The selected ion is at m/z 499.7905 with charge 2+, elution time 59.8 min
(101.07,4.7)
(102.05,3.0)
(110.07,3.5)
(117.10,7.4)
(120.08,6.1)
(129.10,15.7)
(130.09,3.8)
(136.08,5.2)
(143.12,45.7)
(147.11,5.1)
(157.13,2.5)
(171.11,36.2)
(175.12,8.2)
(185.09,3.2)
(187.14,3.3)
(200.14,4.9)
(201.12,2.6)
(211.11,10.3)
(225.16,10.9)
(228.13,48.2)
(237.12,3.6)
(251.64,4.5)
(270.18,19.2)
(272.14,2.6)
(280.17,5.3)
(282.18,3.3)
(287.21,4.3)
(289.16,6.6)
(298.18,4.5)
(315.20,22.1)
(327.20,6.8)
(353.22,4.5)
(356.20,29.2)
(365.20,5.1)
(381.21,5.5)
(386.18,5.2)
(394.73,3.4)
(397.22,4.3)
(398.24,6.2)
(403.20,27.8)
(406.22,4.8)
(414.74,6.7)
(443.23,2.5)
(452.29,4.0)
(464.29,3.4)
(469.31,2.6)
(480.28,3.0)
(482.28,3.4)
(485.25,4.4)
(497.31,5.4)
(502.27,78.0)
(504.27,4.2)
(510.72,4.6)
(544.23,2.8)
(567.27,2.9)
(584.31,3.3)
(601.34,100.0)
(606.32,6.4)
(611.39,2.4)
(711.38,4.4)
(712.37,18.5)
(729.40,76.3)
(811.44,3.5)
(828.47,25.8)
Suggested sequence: GIVQVVNNR
Confidence: 99%
Formula: C42H75N15O13
Error: -0.4 ppm
Matched intensity: 73%
Source protein: ATP synthase epsilon chain (atpC, A0AA41FEZ6)
Protein's organism: Enterocloster citroniae
Observed mass: 997.566 Da
Stretches of unproven order: G1-I2
Annotated peaks: 601.34 y5, 502.27 y4, 729.40 y6, 228.13 internal VQ, 143.12 a2, 171.11 b2, 403.20 y3, 828.47 y7, 270.18 b3, 712.37 y6-NH3, 175.12 y1, 327.20 internal VQV, 414.74 y7^2, 289.16 y2, 398.24 b4, 381.21 b4-NH3, 497.31 b5, 386.18 y3-NH3, 365.20 y6^2, 200.14 internal VQ-CO, 406.22 y7-NH3^2, 101.07 Q immonium, 251.64 y4^2, 485.25 y4-NH3, 811.44 y7-NH3, 480.28 b5-NH3, 272.14 y2-NH3, 469.31 a5

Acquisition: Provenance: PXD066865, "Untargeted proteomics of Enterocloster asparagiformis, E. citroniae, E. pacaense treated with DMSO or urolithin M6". Proteolysis: trypsin. The mass spectrometer used for acquisition was Orbitrap Fusion.